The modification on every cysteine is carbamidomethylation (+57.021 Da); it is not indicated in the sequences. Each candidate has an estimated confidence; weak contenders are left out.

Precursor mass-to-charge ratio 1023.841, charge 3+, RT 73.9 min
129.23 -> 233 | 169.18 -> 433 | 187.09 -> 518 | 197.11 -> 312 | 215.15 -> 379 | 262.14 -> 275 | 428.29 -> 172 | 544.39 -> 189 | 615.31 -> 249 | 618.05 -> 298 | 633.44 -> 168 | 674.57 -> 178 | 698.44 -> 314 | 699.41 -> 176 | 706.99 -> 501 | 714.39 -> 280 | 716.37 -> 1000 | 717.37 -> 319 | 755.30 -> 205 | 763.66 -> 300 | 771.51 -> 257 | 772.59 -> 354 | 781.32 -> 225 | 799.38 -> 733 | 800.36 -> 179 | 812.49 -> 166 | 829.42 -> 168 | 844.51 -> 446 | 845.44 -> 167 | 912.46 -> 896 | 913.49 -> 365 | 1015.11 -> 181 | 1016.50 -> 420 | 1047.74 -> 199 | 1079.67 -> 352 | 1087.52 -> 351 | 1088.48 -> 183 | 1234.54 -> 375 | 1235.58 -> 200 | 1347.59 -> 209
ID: TLADNFHIPAANM[+15.9949]NPVIFAGDKPEQNTK (fairly high, 90%)
Modified residues: oxidation on M13
Molecular formula: C135H209N37O43S
Calculated monoisotopic mass: 3068.5026 Da
Bonds covered: 13 of 27
Order not shown by the fragments: T1-L2, A3-H7, P9-N12, G20-D21, P23-K28
Fragment annotation: {"a2": 187.09, "b2-H2O": 197.11, "b2": 215.15, "y10++": 544.39, "y11++": 618.05, "b12++": 633.44, "y12++": 674.57, "b13++": 706.99, "y6": 716.37, "y6 iso1": 717.37, "b14-NH3++ or b14-H2O++": 755.30, "y14-H2O++ or b14++": 763.66, "y14++": 772.59, "b7-H2O": 781.32, "b7": 799.38, "b7 iso1": 800.36, "b15++": 812.49, "y15++": 829.42, "y7": 844.51, "y7 iso1": 845.44, "b8": 912.46, "b8 iso1": 913.49, "y9": 1016.50, "y20++": 1079.67, "y10": 1087.52, "y10 iso1": 1088.48, "y11": 1234.54, "y11 iso1": 1235.58, "y12": 1347.59}

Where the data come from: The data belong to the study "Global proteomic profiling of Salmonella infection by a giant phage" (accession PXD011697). Sample details: organism: Salmonella enterica serovar Typhimurium; material: cells; medium: M9CA medium with glucose. Proteolysis was carried out with trypsin. Recorded on Orbitrap Fusion Lumos. Expect fragment mass errors of up to 0.5 m/z.